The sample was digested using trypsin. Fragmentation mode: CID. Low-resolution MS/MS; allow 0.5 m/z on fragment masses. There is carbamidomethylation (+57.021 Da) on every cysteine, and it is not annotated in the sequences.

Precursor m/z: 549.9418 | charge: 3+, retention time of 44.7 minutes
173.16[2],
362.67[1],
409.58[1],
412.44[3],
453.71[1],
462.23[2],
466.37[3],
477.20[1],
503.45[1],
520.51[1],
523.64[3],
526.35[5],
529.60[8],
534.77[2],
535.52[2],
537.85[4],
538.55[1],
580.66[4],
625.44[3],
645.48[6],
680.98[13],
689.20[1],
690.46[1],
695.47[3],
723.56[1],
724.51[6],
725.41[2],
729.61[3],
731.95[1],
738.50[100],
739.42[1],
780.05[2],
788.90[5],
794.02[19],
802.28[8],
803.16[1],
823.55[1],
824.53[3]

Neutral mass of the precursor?
By the relation M = (m/z − 1.00728) × 3, M is 1646.804 Da.

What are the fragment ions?
y9++ 523.64
y11++ 645.48
y12++ 680.98
y13++ 738.50
y14++ 788.90
y14+++ 526.35
b2 173.16

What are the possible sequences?
ATDAENVEKEEAITK - high

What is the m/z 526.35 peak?
For m/z 526.35, the assignment is y14+++: the last 14 residues (TDAENVEKEEAITK), charge 3+.

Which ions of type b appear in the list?
b2.